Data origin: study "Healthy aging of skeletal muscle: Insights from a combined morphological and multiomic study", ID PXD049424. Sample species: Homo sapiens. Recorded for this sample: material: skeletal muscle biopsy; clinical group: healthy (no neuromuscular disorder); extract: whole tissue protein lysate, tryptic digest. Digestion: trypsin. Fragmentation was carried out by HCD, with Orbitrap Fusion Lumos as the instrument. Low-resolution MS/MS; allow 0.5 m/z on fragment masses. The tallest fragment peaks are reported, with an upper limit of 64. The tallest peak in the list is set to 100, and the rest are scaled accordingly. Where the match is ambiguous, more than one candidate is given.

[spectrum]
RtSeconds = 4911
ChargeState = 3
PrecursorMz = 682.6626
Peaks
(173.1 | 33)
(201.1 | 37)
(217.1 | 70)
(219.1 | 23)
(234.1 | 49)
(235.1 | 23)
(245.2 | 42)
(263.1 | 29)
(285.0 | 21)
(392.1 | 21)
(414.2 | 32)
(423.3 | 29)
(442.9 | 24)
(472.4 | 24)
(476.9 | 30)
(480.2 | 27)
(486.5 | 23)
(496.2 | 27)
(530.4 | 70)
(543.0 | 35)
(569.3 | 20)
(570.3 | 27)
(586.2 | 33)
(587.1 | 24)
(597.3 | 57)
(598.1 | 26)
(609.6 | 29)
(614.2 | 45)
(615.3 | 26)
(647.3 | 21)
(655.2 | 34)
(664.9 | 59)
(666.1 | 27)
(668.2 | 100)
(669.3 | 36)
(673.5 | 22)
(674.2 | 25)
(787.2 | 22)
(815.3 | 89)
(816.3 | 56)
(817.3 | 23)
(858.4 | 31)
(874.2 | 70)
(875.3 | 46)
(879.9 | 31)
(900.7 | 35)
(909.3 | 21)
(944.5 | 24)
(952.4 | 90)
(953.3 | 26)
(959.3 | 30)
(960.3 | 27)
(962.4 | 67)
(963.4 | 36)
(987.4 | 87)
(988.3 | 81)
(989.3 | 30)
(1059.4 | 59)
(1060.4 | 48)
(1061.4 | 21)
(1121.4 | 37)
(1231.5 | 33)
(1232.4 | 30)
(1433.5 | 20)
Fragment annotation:
mz,ion
234.1,y2
496.2,y4
597.3,y5
815.3,y7
962.4,y8
1059.4,y9
530.4,y9++
201.1,b2
614.2,b5
874.2,b7
987.4,b8
543.0,b9++
1231.5,b10
173.1,a2
668.2,y6 or y11++
598.1,y5 M+1
816.3,y7 M+1
875.3,b7 M+1
963.4,y8 M+1
1060.4,y9 M+1
1232.4,b10 M+1
ID: AEEFHPYIPFFATFDSK (99%)
Mods: none
Chemical formula: C100H132N20O27
Calculated monoisotopic mass: 2044.9571 Da
Bonds covered: 9 of 16
Protein: Calsequestrin-1 (CASQ1, P31415)
Observed mass: 2044.966 Da
Cleavage: one end was not made by the enzyme
Residues the ladder does not order: A1-E2, E3-H5, P6-Y7, F11-A12, F14-D15, S16-K17